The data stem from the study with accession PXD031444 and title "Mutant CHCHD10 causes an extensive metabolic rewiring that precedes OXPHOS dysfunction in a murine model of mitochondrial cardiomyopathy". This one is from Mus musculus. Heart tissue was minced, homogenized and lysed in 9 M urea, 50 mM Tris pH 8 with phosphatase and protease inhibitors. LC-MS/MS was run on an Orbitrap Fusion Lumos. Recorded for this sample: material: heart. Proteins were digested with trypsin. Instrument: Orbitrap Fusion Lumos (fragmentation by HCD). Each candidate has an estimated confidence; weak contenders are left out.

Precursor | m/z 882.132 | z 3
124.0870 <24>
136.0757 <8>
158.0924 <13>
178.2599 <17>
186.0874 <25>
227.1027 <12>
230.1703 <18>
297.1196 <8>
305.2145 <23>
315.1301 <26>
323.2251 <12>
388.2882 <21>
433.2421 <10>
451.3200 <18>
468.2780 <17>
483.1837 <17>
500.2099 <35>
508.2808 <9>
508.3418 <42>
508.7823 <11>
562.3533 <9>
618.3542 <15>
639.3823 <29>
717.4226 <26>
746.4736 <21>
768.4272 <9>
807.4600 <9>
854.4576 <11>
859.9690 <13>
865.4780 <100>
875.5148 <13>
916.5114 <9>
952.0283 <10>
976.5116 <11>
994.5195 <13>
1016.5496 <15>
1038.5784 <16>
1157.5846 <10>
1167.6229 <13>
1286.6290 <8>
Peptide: NAENAIEALK(+304.21)EYEPEMGK(+304.21)
Match confidence: 99%
Modifications: a TMTpro tag on K10 and a TMTpro tag on K18; Calculated monoisotopic mass: 2643.3711 Da; Intensity explained: 69%; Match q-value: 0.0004; Neutral mass: 2643.374 Da
Peak labels:
imm(Y) 136.0757
a(2) 158.0924
b(2) 186.0874
internal EP 227.1027
b(3)-H2O 297.1196
cleaved tag 305.2145
b(3) 315.1301
y(5)++ 433.2421
y(1) 451.3200
b(5)-NH3 483.1837
b(5) 500.2099
y(2) 508.3418
internal K(+304.21)E 562.3533
y(3) 639.3823
internal EALK(+304.21) 746.4736
y(4) 768.4272
internal K(+304.21)EYE 854.4576
y(9)++ 859.9690
y(5) 865.4780
y(10)++ 916.5114
y(11)++ 952.0283
y(6)-H2O 976.5116
y(6) 994.5195
y(12)++ 1016.5496
y(7) 1157.5846
y(8) 1286.6290